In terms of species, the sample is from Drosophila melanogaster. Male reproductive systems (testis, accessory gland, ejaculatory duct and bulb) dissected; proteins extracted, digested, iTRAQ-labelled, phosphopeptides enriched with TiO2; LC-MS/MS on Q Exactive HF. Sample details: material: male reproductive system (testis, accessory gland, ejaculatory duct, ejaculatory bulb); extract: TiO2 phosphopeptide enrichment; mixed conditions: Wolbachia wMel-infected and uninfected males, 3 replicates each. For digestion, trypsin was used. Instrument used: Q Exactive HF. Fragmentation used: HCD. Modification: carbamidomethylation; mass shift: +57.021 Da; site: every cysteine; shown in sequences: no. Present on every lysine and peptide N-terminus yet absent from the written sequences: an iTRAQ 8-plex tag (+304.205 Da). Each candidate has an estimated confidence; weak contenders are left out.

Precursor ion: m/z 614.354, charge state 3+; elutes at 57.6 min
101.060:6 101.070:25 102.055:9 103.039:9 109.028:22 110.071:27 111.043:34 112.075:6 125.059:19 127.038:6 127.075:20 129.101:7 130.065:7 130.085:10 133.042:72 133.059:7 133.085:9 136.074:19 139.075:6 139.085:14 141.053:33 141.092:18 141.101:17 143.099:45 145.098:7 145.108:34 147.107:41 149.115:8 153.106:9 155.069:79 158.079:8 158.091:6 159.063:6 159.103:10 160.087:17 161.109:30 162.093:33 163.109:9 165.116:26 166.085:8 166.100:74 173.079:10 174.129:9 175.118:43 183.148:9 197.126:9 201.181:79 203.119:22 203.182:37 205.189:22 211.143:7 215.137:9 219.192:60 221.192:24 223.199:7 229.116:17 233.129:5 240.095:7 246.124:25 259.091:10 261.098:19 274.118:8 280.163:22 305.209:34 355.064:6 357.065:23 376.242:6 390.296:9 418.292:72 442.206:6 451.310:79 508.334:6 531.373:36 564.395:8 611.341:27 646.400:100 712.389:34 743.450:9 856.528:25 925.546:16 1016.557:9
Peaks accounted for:
y1: 451.310
y2: 611.341
y3: 712.389
b1: 418.292
b2: 531.373
b3: 646.400
b4: 743.450
b5: 856.528
b6: 1016.557
a1: 390.296
imm(C(cam)): 133.042
intact tag: 305.209
Peptide matches:
* LIDPLCITCK (confidence 99%)
PTMs: only the fixed ones | Explained intensity: 28% | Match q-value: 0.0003 | Source protein: RE12402p (Dmel\CG11737, Q9VHQ5) | Neutral mass: 1840.040 Da | Order not fixed by the main ion series: none